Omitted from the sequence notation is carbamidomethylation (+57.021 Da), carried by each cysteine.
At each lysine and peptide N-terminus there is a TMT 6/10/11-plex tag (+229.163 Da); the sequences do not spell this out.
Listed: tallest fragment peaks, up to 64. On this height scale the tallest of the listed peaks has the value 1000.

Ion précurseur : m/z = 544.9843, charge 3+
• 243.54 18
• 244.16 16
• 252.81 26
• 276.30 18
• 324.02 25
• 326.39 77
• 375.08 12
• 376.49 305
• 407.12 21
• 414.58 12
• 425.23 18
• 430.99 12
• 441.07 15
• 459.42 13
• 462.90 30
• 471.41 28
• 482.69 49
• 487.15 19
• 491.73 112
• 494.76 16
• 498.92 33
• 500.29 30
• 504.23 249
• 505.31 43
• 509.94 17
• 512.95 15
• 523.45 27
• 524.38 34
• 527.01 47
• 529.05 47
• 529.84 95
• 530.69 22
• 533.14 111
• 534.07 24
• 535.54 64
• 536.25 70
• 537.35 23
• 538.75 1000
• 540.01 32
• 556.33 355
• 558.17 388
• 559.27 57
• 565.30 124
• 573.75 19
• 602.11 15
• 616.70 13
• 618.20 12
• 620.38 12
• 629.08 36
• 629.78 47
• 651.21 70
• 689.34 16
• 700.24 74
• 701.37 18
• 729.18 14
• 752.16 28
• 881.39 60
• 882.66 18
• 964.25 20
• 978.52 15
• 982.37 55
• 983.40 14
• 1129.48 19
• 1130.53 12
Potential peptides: {"TNIPPETFQK": 0.99}
Modified residues: only the fixed ones; Molecular formula: C69[13C]8H123N15[15N]2O21; Theoretical neutral mass: 1631.9289 Da; Explained intensity: 66%; Protein: Arf-GAP with SH3 domain, ANK repeat and PH domain-containing protein 1 (Asap1, Q9QWY8); Position in protein: 932-941; Order not fixed by the main ion series: T1-I3, P4-T7, Q9-K10
Fragment assignments: y2 2+ 252.81, b5 2+ or y1 376.49, b7-H2O 2+ 482.69, b7 2+ 491.73, y2 504.23, y2 isotope 505.31, y7 2+ 538.75, b8-H2O 2+ 556.33, b3 558.17, b3 isotope 559.27, b8 2+ 565.30, y3 651.21, b7 982.37, b7 isotope 983.40

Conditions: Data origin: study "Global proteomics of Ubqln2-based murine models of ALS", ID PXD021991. The study's record names Homo sapiens and Mus musculus. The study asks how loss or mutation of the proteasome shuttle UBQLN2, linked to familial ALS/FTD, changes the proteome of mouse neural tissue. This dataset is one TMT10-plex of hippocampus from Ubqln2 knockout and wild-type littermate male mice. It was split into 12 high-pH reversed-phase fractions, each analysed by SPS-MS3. The sample: material: hippocampus; tmt channels: Ubqln2 knockout and wild type littermates mixed; method: TMT10-plex SPS-MS3, Orbitrap Fusion; fraction: 8. Peptides were produced with trypsin as the protease. Fragmentation technique: CID. Fragment masses are of low resolution, good to about 0.5 m/z.